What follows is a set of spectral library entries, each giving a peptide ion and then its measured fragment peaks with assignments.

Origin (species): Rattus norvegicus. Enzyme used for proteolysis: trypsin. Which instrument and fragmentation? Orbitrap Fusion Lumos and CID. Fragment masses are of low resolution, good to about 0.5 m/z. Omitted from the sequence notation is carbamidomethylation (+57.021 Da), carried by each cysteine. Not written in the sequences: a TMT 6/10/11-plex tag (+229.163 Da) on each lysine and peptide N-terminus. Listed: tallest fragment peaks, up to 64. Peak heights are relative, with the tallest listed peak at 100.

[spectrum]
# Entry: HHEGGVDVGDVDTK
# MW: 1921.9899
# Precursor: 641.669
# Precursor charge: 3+
 mass/charge    abundance   assignment
       616.9          100      b10(2+)
       481.2           66       b7(2+)
       609.5           59
       592.3           55           y3
       530.8           52       b8(2+)
       666.4           48      b11(2+)
       723.9           41      b12(2+)
       863.4           39           y6
       559.3           33       b9(2+)
       477.3           26           y2
       691.4           25           y4
       451.2           24
       528.2           21
       632.7           19
       806.4           16           y5
       481.9           15       y7(2+)
       588.8           13       y9(2+)
       516.9           13      b13(3+)
       515.8           13
       635.6           12 parent-H2O(3+)
       613.3           12
       629.7           11
       774.5           10      b13(2+)
       376.2           10           y1
       423.8           10       b6(2+)
       551.3            9
       962.4            9           y7
       459.3            8       y2-H2O
       560.3            8
       620.6            7
       864.5            7       y6 M+1
       619.6            7
       961.4            7           b7
       765.5            7
       608.7            6
       504.3            6           b2
       593.3            6       y3 M+1
       652.3            6
       374.2            6       b5(2+)
      1077.5            6           y8
       608.0            5
      1124.5            5
       409.7            5
       883.2            5
       574.3            5       y3-H2O
       846.5            5
       692.3            4       y4 M+1
       623.4            4
       665.6            4
      1125.5            4
       845.4            4       y6-H2O
       616.3            4
       807.4            4       y5 M+1
       626.3            4
       589.4            4
       963.4            4       y7 M+1
      1123.7            4
       230.2            3
       625.7            3
       587.7            3
       521.7            3   b8-H2O(2+)
       618.4            3
       690.3            3           b4
       624.5            3
Est. probability: 0.99

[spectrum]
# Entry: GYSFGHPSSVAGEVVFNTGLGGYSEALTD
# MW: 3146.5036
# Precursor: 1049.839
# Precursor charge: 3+
 mass/charge    abundance   assignment
       852.8          100      b15(2+)
      1118.9           72      b20(2+)
       803.2           67      b14(2+)
       926.3           63      b16(2+)
      1006.0           44
      1034.1           41
      1458.0           39
       853.5           35
      1119.6           32
       983.3           31      b17(2+)
      1000.1           26
       753.7           26      b13(2+)
       966.4           24
      1258.3           24
      1257.5           22      b23(2+)
      1366.0           22
      1445.7           21
       928.6           20
      1401.1           18      b26(2+)
      1444.7           18          y14
      1147.4           18      b21(2+)
      1401.8           18
      1038.6           17
       912.4           16           y9
       804.0           16
       913.4           15
       934.6           13
       994.1           13
       660.6           12      b11(2+)
       972.4           12
      1025.4           12          y10
      1298.6           11
       984.0           10
      1082.6           10          y11
       927.2            9
      1297.6            9          y13
      1446.8            9
      1543.7            8          y15
      1183.6            8          y12
      1544.8            7      y15 M+1
      1458.8            6
      1083.5            6      y11 M+1
      1148.1            6
      1176.3            6
      1029.6            6
       754.4            6
      1184.7            5      y12 M+1
      1248.7            5
      1300.9            5      b24(2+)
       625.1            5
      1023.2            5
      1301.7            5
       973.3            5
      1392.1            4
       985.1            4
      1110.2            4
       990.7            4
      1280.6            4      y13-NH3
       855.4            4           y8
       615.8            4
      1032.7            4
       914.5            4
      1357.4            4
      1427.7            4      y14-NH3
Est. probability: 0.99

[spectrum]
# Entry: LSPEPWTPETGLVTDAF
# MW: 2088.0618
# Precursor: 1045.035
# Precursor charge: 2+
 mass/charge    abundance   assignment
       962.9          100
       656.4           71           b4
      1022.5           67       b7-H2O
       939.5           52           b6
      1434.7           49
       940.5           42
      1151.6           42
      1023.6           42   b7-H2O M+1
       819.3           41
      1150.7           40          y11
       996.6           39
       997.5           36
       953.8           31
      1433.8           28          y13
       657.3           24       b4 M+1
       813.5           18
      1013.6           18
       884.4           16
      1027.6           15
      1638.0           15
       430.3           14           b2
      1747.8           14
      1539.0           13
       918.3           12
       885.3           11
      1636.9           11          b13
      1368.9           11
       769.7           11
       870.1           11
      1036.4           10 parent-H2O(2+)
       343.2           10           b1
       869.4           10
       927.4            9
      1012.6            9           a7
      1267.7            9
      1031.6            9      y10-H2O
       823.5            8           y8
      1032.6            8
       698.3            8
       969.7            8
      1367.7            8          b10
      1660.8            8
       963.9            8
       814.4            7
       985.5            7
       980.3            7
       860.9            7
      1033.6            7
      1266.6            6           b9
       453.2            6           y4
      1198.5            6
      1746.8            6          y16
      1122.8            6
       810.3            6
      1197.6            6
      1009.2            6
       795.3            5
       597.4            5
       909.4            5
       552.3            5           y5
      1269.7            5
      1380.6            5
      1639.0            5
       947.4            5
Est. probability: 0.99

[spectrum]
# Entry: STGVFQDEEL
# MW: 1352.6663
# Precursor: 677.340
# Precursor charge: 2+
 mass/charge    abundance   assignment
       668.4          100 parent-H2O(2+)
       611.8           99
       659.2           71
       574.3           44           b4
       849.5           40           b6
       780.4           27           y6
       547.3           26
      1093.6           25           b8
       633.3           22           y5
       562.9           21
       660.3           19
       534.3           18
       649.2           18
       721.4           17           b5
       376.3           17
       496.2           17
       578.3           17
       667.7           17
       613.0           17
       602.9           16
       374.1           15
       978.4           14
       562.2           14
       505.2           13           y4
       820.4           12
       819.4           11
       535.3           11
       964.4           11           b7
       512.4           10
       546.5           10
       665.8            9
       662.4            9
       763.5            9
       807.4            9
       586.5            8
       618.9            8
       663.3            8
       910.5            8
       808.3            8
       977.3            7
       553.7            7
       655.4            7
       627.5            7
       641.4            7
       909.5            7
       643.9            6
      1125.6            6
       521.8            6
      1222.6            6           b9
       477.3            6
       661.2            6
       594.7            6
       809.4            6
       597.8            6
       762.5            6
       620.9            6
       569.5            6
       654.5            6
       593.6            6
       243.2            5       y2-H2O
       645.5            5
       707.3            5
       636.5            5
       629.3            5
Est. probability: 0.99

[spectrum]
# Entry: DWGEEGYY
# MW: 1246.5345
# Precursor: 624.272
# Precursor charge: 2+
 mass/charge    abundance   assignment
       533.8          100
       615.3           67 parent-H2O(2+)
       903.4           54     y7 or b6
      1001.5           51
      1066.5           48           b7
       606.3           35
       519.7           32
       247.1           18
       511.2           12
       607.4           11
       452.2           11
       611.9           10
       574.6            9
       846.3            9           b5
       559.4            9
       835.9            8
       503.2            8           a2
       888.5            7
       531.3            7
       717.3            7
       558.0            6
       345.1            6
       376.2            5
       460.3            5
       721.3            5
       596.3            5
       608.6            5
       533.1            5
       567.8            5
       614.6            5
       610.3            5
       616.1            5
       788.3            5
       689.2            5
       603.4            5
       360.2            4
       592.5            4
       525.3            4
       476.0            4
       820.5            4
       588.3            4           b3
       612.9            4
       524.6            4
       579.5            4
       901.4            4
       661.3            4
       402.2            4           y3
       591.4            4
       509.3            4
       493.3            4
      1018.6            4
       410.6            4
      1016.4            4
       347.1            4
       580.5            3
       601.3            3
       182.2            3           y1
       523.5            3
       550.8            3
      1067.5            3       b7 M+1
       613.8            3
       759.5            3
       571.3            3
       585.6            3
Est. probability: 0.98